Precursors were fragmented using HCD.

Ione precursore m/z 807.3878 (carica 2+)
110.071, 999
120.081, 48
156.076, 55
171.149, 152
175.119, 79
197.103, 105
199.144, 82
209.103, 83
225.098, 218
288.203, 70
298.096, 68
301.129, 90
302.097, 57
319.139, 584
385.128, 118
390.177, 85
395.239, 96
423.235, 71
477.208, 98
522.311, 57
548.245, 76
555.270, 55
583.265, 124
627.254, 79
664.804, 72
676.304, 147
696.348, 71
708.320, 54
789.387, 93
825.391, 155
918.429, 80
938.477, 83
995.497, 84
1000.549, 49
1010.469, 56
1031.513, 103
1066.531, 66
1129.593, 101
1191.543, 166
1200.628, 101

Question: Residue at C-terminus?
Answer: Tyrosine, symbol Y.

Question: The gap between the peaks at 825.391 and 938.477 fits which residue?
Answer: The residue mass of leucine or isoleucine (L/I) is 113.084, which matches the gap of 113.086.

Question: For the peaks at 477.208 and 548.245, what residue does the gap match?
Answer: The observed gap, 71.037, agrees with the residue mass of alanine (A), 71.037.

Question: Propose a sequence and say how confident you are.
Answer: VVSHC[Carbamidomethyl]LELGAASAHY
Probability correct: 0.99

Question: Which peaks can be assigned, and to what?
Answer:
imm H: 110.071
a2: 171.149
int(SH-CO): 197.103
b2: 199.144
int(AH): 209.103
int(SH): 225.098
int(HC[Carbamidomethyl]): 298.096
y2-H2O: 301.129
y2: 319.139
int(SHC[Carbamidomethyl]): 385.128
y3: 390.177
a4: 395.239
b4: 423.235
y4: 477.208
y5: 548.245
a5: 555.270
b5: 583.265
y12++: 664.804
y7: 676.304
b6: 696.348
y13++: 708.320
y8: 789.387
b7: 825.391
y9: 918.429
b8: 938.477
b9: 995.497
y10: 1031.513
b10: 1066.531
y11: 1191.543

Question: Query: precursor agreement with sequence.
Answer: Theoretical m/z 807.3907; mass error -3.5 ppm.

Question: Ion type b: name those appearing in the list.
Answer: b2, b4, b5, b6, b7, b8, b9 and b10.